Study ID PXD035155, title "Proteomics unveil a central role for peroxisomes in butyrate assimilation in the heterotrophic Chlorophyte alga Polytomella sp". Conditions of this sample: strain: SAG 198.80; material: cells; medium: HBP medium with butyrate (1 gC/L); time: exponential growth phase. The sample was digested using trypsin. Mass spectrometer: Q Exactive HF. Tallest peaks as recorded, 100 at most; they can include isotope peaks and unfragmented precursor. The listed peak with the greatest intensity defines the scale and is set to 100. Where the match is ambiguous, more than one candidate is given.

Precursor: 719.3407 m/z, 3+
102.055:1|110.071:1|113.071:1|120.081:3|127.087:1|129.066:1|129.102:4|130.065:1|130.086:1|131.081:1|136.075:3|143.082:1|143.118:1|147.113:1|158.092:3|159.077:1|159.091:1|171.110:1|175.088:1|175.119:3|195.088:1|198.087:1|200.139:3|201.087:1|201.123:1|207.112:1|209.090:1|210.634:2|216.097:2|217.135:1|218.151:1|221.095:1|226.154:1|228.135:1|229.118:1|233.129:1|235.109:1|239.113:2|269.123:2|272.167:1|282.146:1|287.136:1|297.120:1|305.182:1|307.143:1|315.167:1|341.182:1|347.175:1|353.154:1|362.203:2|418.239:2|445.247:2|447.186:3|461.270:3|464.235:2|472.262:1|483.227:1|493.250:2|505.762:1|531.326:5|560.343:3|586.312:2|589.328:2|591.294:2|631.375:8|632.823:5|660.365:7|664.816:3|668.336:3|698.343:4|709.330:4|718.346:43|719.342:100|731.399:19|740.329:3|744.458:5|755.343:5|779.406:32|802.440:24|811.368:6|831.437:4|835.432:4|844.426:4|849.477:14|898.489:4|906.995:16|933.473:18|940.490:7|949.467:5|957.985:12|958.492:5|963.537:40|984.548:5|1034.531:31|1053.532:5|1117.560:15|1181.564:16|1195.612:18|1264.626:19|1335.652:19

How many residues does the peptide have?
The peptide is 19 residues long.

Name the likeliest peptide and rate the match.
NATNVEQAFM(ox)TMAAEIKDR - strong, 95%

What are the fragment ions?
parent+++: 719.342
y9: 1034.531
y7: 802.440
y11-CH4SO: 1264.626
y6: 731.399
y8: 933.473
y10: 1181.564
y10-CH4SO: 1117.560
y5: 660.365
b8-NH3: 811.368
y11-CH4SO++: 632.823
y4: 531.326
imm(F): 120.081
y11++: 664.816
y1: 175.119
a2: 158.092
b7-NH3: 740.329
y3: 418.239
y10++: 591.294
b3-H2O: 269.123
TNV internal: 315.167
b5-NH3: 483.227
b3: 287.136
imm(E): 102.055

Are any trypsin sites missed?
1, namely after K17.

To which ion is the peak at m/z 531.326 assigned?
The signal at m/z 531.326 corresponds to y4, namely the last 4 residues (IKDR), charge 1+.